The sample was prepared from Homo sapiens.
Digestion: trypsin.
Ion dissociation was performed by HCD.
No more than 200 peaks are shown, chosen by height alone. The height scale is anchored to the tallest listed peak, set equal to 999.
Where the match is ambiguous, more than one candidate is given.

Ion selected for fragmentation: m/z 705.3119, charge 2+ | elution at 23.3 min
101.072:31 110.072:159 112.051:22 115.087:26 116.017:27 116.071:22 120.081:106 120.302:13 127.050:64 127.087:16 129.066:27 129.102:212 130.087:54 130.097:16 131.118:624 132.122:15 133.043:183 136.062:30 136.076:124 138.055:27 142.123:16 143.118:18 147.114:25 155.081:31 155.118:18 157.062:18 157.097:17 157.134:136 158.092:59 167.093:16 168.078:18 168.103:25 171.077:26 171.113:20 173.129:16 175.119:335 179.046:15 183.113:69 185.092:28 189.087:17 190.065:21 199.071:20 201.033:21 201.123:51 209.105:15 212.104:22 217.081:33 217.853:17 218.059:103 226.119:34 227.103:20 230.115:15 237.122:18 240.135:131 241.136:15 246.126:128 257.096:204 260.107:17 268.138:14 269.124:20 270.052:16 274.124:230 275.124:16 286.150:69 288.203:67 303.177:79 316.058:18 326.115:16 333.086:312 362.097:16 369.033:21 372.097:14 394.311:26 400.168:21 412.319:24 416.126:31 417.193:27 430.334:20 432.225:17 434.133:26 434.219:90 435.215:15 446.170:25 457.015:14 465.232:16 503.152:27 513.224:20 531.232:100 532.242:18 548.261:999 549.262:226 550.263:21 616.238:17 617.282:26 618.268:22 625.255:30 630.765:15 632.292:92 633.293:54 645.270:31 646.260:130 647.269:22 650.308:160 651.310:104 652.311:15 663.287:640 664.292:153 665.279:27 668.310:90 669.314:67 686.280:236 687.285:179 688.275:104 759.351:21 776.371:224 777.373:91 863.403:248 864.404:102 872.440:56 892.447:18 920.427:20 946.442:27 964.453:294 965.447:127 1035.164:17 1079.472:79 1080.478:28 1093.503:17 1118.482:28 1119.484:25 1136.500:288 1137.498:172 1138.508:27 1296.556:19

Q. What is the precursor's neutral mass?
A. Using (m/z − 1.00728) × 2, the mass is 1408.609 Da.

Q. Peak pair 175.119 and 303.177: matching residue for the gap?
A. A residue mass of 128.059, that of glutamine (Q), matches the observed gap of 128.058.

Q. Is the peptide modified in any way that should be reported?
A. Yes. Modification list: carbamidomethylation on C2 and deamidation on N8.

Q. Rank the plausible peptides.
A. LC[+57.0215]GDTSLN[+0.9840]NMQR (98%)

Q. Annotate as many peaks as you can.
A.
mz,ion
175.12,y1
303.18,y2
434.22,y3
548.26,y4
663.29,y5
776.37,y6
863.40,y7
964.45,y8
1079.47,y9
1136.50,y10
274.12,b2
446.17,b4
158.09,y1-17
286.15,y2-17
417.19,y3-17
531.23,y4-17
646.26,y5-17
759.35,y6-17
946.44,y8-18
1118.48,y10-18
616.24,b6-18
246.13,a2
171.08,int. TS-18
173.13,int. SL-28
183.11,int. SL-18
189.09,int. TS
190.07,int. C[+57.0215]G-28
199.07,int. DT-18
201.12,int. SL
217.08,int. DT
218.06,int. C[+57.0215]G
260.11,int. MQ
333.09,int. C[+57.0215]GD
434.13,int. C[+57.0215]GDT
101.07,imm. Q
133.04,imm. C(cam)
275.12,b2 13C
549.26,y4 13C
550.26,y4 13C2
647.27,y5-17 13C
664.29,y5 13C
777.37,y6 13C
864.40,y7 13C
1080.48,y9 13C
1119.48,y10-18 13C
1137.50,y10 13C
1138.51,y10 13C2

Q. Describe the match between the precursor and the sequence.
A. The error is +1.2 ppm, given a calculated m/z of 705.3110.

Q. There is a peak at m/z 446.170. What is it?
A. The ion b4 gives the peak at m/z 446.170; it corresponds to the first 4 residues (LCGD), charge 1+.

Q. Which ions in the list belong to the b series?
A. b2 and b4.